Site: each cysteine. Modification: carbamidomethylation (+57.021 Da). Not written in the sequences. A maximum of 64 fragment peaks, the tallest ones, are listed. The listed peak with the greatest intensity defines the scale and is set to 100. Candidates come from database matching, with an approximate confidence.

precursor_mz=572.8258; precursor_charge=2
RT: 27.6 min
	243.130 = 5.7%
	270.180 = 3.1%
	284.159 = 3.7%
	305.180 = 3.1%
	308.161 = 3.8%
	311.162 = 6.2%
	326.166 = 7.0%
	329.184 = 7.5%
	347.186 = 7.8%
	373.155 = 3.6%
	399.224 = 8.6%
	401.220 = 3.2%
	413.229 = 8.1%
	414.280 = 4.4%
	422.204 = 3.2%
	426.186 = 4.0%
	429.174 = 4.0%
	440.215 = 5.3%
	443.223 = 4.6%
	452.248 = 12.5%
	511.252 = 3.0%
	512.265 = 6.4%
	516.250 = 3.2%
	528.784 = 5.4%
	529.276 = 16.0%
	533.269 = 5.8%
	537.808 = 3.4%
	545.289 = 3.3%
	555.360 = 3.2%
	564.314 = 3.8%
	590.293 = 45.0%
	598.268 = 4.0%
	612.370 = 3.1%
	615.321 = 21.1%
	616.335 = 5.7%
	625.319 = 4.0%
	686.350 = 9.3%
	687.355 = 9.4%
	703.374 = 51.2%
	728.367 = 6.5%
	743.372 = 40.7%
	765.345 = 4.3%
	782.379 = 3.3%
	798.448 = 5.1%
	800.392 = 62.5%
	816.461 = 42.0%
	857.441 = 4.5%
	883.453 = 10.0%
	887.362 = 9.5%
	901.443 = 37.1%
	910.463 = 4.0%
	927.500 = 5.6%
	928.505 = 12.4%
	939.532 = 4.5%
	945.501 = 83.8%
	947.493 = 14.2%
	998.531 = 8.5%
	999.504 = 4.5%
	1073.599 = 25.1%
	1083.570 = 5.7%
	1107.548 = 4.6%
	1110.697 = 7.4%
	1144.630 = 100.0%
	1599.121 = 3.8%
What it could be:
1. AKELLGWEAK (0.99)
PTMs: none
Elemental formula: C53H85N13O15
Calculated mass: 1143.6288 Da
Precursor mass error: +7.2 ppm
Matched intensity: 51%
Backbone bonds with an ion: 9 of 9
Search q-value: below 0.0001
Annotation:
prec 1144.630
y8 945.501
y6 703.374
y5 590.293
y7 816.461
y9 1073.599
y6-NH3 686.350
b9 998.531
y3 347.186
b3 329.184
y4 533.269
b8 927.500
y9-NH3^2 528.784
b7 798.448
b8-NH3 910.463
prec-NH3^2 564.314
y4-NH3 516.250
b5 555.360
b6 612.370

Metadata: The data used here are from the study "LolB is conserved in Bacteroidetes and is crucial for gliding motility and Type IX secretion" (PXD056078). Organism(s): Flavobacterium johnsoniae. Protein digestion was performed with trypsin. Source instrument: timsTOF Pro.